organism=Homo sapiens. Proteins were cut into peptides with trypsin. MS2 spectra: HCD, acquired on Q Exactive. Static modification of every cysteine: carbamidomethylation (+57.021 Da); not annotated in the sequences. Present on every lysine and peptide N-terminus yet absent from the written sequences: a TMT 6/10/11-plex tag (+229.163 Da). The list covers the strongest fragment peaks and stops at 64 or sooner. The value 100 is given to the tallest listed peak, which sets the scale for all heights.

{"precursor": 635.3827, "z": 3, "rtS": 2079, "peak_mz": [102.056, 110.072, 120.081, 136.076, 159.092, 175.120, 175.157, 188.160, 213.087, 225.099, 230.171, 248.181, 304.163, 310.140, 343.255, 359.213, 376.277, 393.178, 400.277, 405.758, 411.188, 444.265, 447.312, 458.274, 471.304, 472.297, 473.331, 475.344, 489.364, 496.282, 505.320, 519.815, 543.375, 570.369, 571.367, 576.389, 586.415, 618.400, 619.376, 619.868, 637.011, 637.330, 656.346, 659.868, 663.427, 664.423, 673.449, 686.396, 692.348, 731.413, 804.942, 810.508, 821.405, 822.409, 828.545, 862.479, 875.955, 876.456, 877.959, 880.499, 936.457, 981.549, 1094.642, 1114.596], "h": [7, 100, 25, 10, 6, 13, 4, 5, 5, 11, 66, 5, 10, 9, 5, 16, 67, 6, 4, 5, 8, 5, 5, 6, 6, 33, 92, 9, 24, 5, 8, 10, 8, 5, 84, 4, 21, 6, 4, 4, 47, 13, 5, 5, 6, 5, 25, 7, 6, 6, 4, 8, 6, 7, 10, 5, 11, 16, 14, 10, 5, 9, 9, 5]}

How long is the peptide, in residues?
The peptide has 13 residues.

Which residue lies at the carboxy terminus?
K, lysine.

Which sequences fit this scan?
ELVPPDTLHSLPK
Certainty: very high

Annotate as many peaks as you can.
  110.072 Imm-H
  473.331 y2
  571.367 b3
  376.277 y1
  230.171 tag ion
  472.297 b2
  673.449 y4
  586.415 y3
  359.213 b1
  225.099 int. HS
  880.499 b6
  1094.642 b8
  310.140 int. PPD
  981.549 b7
  810.508 y5
  411.188 int. PPDT
  543.375 a3
  102.056 Imm-E
  405.758 y5 2+
  659.868 b10 2+
  213.087 int. PD

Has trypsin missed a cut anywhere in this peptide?
Zero missed sites.